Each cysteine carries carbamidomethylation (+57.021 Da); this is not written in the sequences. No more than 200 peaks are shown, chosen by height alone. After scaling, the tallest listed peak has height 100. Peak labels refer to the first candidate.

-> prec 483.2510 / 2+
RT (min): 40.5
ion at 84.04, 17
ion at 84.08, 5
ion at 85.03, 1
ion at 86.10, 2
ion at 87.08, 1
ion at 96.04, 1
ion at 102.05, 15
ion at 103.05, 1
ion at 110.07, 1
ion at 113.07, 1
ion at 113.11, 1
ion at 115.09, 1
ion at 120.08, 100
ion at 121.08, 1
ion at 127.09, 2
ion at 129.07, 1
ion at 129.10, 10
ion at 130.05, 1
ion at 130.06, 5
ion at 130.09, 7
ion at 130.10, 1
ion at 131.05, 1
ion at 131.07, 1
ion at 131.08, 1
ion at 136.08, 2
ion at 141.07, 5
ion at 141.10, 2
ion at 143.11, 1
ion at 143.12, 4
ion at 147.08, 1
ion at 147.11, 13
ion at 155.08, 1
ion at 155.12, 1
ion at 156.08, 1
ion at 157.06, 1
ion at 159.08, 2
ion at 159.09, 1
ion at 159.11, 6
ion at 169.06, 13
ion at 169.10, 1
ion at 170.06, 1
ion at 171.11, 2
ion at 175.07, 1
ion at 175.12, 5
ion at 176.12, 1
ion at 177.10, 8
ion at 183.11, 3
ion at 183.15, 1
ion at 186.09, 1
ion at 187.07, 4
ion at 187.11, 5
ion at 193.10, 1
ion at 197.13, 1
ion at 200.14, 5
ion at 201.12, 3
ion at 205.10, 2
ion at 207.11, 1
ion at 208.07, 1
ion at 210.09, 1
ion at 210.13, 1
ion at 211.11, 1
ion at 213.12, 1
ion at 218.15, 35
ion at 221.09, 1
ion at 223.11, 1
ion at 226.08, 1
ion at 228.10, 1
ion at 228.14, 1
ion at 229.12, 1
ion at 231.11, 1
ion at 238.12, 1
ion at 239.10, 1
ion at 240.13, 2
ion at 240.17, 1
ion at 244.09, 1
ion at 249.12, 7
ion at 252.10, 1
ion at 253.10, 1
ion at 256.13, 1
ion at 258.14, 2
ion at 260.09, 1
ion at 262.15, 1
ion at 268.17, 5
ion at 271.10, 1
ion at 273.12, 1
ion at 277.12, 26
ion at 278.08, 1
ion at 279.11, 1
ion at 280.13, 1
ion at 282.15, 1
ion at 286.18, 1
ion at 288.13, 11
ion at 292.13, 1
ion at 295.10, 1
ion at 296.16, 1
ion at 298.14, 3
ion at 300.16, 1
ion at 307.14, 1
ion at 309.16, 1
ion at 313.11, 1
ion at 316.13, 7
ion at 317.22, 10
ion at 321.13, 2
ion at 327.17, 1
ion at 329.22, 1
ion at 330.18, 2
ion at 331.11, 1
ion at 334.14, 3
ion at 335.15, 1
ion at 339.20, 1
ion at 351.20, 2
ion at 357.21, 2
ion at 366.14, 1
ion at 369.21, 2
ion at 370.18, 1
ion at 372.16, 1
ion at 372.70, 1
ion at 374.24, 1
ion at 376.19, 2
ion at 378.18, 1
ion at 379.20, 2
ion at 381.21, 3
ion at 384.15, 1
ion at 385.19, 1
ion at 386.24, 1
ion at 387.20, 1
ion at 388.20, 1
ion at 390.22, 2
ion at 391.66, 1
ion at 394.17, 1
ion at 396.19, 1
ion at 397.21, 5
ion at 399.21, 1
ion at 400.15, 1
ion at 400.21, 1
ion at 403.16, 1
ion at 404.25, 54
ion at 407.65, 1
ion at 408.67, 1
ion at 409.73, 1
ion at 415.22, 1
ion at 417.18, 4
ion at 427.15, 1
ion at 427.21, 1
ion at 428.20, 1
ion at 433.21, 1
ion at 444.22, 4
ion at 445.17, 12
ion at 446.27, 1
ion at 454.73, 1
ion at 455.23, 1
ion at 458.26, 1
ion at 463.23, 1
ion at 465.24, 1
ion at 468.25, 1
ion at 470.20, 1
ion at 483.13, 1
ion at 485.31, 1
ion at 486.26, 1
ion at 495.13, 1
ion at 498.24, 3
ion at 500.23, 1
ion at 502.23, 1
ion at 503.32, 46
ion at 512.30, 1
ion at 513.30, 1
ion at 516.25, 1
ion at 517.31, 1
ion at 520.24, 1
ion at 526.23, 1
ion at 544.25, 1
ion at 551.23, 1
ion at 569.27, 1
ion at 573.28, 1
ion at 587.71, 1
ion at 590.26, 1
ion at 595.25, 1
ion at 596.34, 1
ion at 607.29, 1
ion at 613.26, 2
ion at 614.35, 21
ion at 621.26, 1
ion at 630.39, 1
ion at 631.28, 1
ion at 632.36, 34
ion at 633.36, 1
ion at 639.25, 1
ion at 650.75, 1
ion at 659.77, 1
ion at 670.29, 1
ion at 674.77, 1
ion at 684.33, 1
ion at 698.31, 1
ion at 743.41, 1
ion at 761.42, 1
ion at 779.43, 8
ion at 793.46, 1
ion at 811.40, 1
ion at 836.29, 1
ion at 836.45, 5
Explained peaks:
mz,ion
147.11,y(1) +K
218.15,y(2) +A
317.22,y(3) +V
404.25,y(4) +S
503.32,y(5) +V
632.36,y(6) +E
779.43,y(7) +F
390.22,y(7)(2+)
836.45,y(8) +G
187.07,b(2) +EG
334.14,b(3) +F
129.10,y(1)-18
130.09,y(1)-17
200.14,y(2)-18
201.12,y(2)-17
386.24,y(4)-18
485.31,y(5)-18
614.35,y(6)-18
761.42,y(7)-18
381.21,y(7)-18(2+)
409.73,y(8)-18(2+)
169.06,b(2)-18
316.13,b(3)-18
445.17,b(4)-18
631.28,b(6)-18
102.05,a(1)
159.08,a(2)
143.12,internal VA-28
159.11,internal VS-28
169.10,internal VS-18
171.11,internal VA
177.10,internal GF-28
187.11,internal VS
205.10,internal GF
211.11,internal EV-18
229.12,internal EV
240.13,internal SVA-18
249.12,internal FE-28
258.14,internal SVA
268.17,internal VSV-18
277.12,internal FE
286.18,internal VSV
357.21,internal VSVA
376.19,internal FEV
415.22,internal EVSV
433.21,internal GFEV
84.04,imm(E-18)
84.08,imm(K-17)
120.08,imm(F)
121.08,imm(F) 13C
Proposed sequence: EGFEVSVAK 99%
Molecular formula: C43H68N10O15; Precursor mass error: +0.9 ppm; Explained intensity: 79%; Bonds covered: 8 of 8; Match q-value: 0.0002; Observed mass: 964.487 Da

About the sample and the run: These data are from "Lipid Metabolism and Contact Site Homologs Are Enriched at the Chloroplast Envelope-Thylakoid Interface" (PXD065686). The sample originates from Lathyrus oleraceus. Digestion of the proteins employed trypsin. Tandem mass spectra were obtained on Orbitrap Eclipse.